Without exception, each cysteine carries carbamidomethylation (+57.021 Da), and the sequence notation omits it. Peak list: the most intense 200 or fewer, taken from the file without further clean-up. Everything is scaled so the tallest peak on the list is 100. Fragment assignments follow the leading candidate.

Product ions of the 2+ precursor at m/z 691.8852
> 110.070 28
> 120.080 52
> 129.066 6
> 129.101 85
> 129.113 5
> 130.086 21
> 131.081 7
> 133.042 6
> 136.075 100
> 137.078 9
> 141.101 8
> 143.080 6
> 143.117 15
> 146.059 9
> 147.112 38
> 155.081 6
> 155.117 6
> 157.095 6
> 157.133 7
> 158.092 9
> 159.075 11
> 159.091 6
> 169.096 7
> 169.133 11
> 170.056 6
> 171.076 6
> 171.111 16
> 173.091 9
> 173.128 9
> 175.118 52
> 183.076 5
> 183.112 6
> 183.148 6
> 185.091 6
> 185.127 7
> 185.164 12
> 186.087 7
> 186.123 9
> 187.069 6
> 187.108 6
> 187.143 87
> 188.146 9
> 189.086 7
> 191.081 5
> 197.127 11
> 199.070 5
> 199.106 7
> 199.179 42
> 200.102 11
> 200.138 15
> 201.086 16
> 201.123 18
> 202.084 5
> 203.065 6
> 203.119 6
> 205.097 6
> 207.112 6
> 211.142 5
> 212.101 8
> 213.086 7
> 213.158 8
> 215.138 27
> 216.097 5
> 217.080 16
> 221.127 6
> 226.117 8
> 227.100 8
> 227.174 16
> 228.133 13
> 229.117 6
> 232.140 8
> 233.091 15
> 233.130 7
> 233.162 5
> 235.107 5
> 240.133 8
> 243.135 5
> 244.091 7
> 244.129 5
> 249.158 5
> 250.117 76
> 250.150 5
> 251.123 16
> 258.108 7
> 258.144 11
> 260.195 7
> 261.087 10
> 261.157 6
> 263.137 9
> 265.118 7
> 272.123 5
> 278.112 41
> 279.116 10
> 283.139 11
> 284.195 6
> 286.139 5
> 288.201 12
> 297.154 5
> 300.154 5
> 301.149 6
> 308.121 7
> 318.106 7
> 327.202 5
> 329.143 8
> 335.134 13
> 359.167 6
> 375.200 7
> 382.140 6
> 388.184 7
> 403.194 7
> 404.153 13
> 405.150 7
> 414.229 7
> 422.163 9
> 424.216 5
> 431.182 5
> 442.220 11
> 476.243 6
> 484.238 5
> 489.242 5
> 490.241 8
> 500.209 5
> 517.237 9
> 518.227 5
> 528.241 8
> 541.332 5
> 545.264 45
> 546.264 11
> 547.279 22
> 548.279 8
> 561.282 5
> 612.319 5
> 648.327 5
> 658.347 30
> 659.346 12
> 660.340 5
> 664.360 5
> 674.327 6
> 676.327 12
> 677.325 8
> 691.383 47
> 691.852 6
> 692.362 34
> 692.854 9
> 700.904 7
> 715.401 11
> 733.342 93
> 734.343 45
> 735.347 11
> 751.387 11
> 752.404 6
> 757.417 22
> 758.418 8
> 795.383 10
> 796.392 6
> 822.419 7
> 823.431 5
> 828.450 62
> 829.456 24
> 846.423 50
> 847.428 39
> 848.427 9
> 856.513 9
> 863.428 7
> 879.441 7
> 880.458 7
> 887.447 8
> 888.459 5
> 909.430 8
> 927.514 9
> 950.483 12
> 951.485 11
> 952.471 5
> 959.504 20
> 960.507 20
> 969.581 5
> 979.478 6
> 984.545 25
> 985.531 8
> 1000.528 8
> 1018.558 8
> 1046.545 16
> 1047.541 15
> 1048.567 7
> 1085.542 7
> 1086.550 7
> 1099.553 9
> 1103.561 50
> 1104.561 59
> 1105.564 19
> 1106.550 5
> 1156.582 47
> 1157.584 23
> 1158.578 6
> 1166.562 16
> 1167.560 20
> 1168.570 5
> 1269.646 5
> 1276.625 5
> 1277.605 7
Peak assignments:
- y1+, 175.118
- y2+, 232.140
- y5+, 545.264
- y6+, 658.347
- y7+, 757.417
- y8+, 828.450
- y9+, 927.514
- y10+, 984.545
- y11+, 1099.553
- y12+, 1156.582
- y13+, 1269.646
- b2+, 227.174
- b3+, 284.195
- y1-NH3+, 158.092
- y4-NH3+, 431.182
- y5-NH3+, 528.241
- a2+, 199.179
- immonium R, 129.113
- y5+ isotope, 546.264
- y6+ isotope, 659.346
- y7+ isotope, 758.418
- y8+ isotope, 829.456
- y12+ isotope, 1157.584
- y12+ 2nd isotope, 1158.578
Peptide matches: {"ILGDGVAVIPSEGR": "99%"}
Mods: none
Theoretical neutral mass: 1381.7565 Da
Explained intensity: 18%
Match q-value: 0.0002
Neutral mass: 1381.756 Da
Residues the ladder does not order: P10-E12
Probably mixed in: NYGSLIGEATAER/2 at m/z 690.84, with b2+ 278.112, b3+ 335.134, b4+ 422.163, y4+ 476.243, y5+ 547.279, b6+ 648.327, y7+ 733.342, y8+ 846.423, y9+ 959.504, y10+ 1046.545, y11+ 1103.561

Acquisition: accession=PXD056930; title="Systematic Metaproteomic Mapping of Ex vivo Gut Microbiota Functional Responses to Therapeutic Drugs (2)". Experimental condition: organism: human gut metagenome; material: feces (ex vivo cultured gut microbiota). The protease used was trypsin. Note that the data were acquired on Orbitrap Exploris 480 with HCD fragmentation.